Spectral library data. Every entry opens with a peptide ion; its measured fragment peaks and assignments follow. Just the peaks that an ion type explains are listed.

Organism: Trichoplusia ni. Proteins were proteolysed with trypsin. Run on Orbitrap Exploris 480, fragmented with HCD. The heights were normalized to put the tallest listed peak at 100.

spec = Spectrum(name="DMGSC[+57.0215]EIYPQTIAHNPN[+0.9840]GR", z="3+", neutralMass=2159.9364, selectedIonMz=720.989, peakList=[(133.04, 18, "imm. C(cam)"), (136.08, 12, "imm. Y"), (175.12, 9, "y1"), (215.14, 5, "TI internal"), (219.08, 72, "a2"), (226.12, 14, "PQ internal"), (232.14, 63, "y2"), (243.14, 7, "EI internal"), (247.08, 36, "b2"), (262.09, 9, "C[+57.0215]E-CO internal"), (287.08, 7, "GSC[+57.0215]-H2O internal"), (290.08, 30, "C[+57.0215]E internal"), (304.10, 20, "b3"), (305.10, 6, "GSC[+57.0215] internal"), (309.16, 7, "PQT-H2O internal"), (327.17, 15, "PQT internal"), (347.17, 9, "y3"), (373.12, 4, "b4-H2O"), (375.17, 4, "y7-NH3^2+"), (377.12, 11, "SC[+57.0215]E internal"), (391.13, 6, "b4"), (403.17, 15, "C[+57.0215]EI internal"), (434.14, 13, "GSC[+57.0215]E internal"), (440.26, 4, "PQTI internal"), (444.22, 36, "y4"), (490.20, 5, "SC[+57.0215]EI internal"), (554.78, 5, "y10^2+"), (558.27, 12, "y5"), (594.30, 8, "y11-H2O^2+"), (603.31, 100, "y11^2+"), (648.35, 6, "PQTIAH internal"), (675.84, 7, "y12-H2O^2+"), (680.21, 7, "b6"), (684.84, 50, "y12^2+"), (695.33, 30, "y6"), (741.39, 8, "y13^2+"), (766.36, 41, "y7"), (805.91, 4, "y14^2+"), (806.41, 8, "y14^2+ isotope"), (879.45, 18, "y8"), (980.50, 22, "y9"), (1108.57, 10, "y10"), (1205.61, 68, "y11"), (1368.68, 18, "y12")])
Match probability: 99%

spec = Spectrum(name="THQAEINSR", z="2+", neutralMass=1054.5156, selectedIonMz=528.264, peakList=[(211.12, 8, "a2"), (221.10, 6, "b2-H2O"), (239.12, 65, "b2"), (359.17, 7, "y3-NH3"), (367.17, 13, "b3"), (400.21, 7, "y7-H2O^2+"), (477.74, 22, "y8^2+"), (489.28, 16, "y4"), (618.33, 9, "y5"), (689.36, 44, "y6"), (799.42, 12, "y7-H2O"), (800.40, 20, "y7-NH3"), (817.42, 100, "y7")])
Match probability: 99%